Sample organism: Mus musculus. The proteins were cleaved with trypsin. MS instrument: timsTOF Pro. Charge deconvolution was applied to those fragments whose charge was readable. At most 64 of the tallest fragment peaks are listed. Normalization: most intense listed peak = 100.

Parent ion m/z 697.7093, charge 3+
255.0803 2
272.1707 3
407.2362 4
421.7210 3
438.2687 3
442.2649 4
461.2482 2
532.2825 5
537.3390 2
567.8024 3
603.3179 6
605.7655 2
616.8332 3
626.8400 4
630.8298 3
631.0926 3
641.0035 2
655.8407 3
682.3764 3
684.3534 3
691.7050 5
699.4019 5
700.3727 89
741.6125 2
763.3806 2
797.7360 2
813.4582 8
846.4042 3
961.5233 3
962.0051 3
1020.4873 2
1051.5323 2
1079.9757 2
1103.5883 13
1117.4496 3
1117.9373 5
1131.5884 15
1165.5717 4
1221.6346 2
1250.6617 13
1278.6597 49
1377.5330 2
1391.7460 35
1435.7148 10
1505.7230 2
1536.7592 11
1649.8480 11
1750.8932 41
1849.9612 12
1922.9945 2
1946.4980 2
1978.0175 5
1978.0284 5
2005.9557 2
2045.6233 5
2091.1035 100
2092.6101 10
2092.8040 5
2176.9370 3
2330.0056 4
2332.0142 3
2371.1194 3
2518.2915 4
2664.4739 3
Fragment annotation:
m/z 461.25: y4
m/z 532.28: y5
m/z 603.32: y6
m/z 700.37: y7
m/z 813.46: y8
m/z 407.24: y8(2+)
m/z 1435.71: y14
m/z 1536.76: y15
m/z 1649.85: y16
m/z 1750.89: y17
m/z 1849.96: y18
m/z 641.00: y19(3+)
m/z 1978.03: y20
m/z 442.26: b5
m/z 1131.59: b12
m/z 1278.66: b13
m/z 1391.75: b14
m/z 537.34: b6-18
m/z 630.83: b13-18(2+)
m/z 1103.59: a12
m/z 1250.66: a13
m/z 691.71: p-18(3+)
m/z 2091.10: p
Proposed sequence: LGAVTLTHSGGHFIPAAASQR (confidence 99%)
Modifications: none | Formula: C92H147N29O27 | Calculated mass: 2090.1021 Da | Precursor error: +1.9 ppm | Explained intensity: 77% | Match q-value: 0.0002 | Protein's organism: Mus musculus | Precursor neutral mass: 2090.106 Da | Residues the ladder does not order: H8-H12, A18-R21